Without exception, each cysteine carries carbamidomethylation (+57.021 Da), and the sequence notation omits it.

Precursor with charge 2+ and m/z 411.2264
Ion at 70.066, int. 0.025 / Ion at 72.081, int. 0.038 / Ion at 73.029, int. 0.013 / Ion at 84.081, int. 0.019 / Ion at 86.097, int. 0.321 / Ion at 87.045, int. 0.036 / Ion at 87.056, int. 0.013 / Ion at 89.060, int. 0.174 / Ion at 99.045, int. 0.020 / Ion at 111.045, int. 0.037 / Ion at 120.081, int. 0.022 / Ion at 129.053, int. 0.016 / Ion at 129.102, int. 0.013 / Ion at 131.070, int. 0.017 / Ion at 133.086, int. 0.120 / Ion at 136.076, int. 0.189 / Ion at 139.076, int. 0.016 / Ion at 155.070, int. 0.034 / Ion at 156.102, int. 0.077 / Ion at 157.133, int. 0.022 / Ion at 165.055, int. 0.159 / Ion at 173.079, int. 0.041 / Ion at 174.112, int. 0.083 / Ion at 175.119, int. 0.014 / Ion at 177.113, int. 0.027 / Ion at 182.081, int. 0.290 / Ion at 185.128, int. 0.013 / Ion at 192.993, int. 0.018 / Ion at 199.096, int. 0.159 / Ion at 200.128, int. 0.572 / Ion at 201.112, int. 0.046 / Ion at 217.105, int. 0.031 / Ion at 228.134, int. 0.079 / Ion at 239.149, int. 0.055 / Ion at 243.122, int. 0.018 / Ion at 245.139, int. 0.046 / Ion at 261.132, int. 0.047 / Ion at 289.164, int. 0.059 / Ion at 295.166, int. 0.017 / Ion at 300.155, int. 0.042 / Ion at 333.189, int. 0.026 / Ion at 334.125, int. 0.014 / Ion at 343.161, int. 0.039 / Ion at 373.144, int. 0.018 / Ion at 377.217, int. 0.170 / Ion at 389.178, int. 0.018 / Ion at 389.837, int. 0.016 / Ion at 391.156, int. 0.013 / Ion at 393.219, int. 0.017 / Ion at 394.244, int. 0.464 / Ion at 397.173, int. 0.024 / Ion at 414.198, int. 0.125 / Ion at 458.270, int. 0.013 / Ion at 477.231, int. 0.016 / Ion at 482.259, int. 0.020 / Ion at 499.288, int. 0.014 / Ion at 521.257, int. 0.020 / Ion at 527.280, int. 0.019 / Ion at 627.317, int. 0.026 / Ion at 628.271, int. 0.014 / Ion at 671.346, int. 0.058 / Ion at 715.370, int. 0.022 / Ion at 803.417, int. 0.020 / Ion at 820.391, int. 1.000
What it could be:
1. NLDALLY (prob. 90%)
Chemical formula: C38H60N8O12
Precursor mass error: +6.3 ppm
Measured neutral mass: 820.438 Da
Ion assignments:
86.097	Imm-L/I
87.056	a1
136.076	Imm-Y
182.081	y1
228.134	b2
295.166	y2
300.155	internal LDA
343.161	b3
397.173	b4-NH3
414.198	b4
499.288	a5
527.280	b5

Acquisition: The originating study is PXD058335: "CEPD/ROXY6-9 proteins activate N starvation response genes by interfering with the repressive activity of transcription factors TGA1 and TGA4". The biological material was derived from Arabidopsis thaliana. Experimental condition: strain: Col-0; material: root; treatment: biotin 150 µM, 1 h; extract: streptavidin pull-down of biotinylated proteins. Enzyme used for proteolysis: trypsin. MS instrument: Q Exactive HF. Fragments with a clear isotope pattern were recalculated as singly charged ions.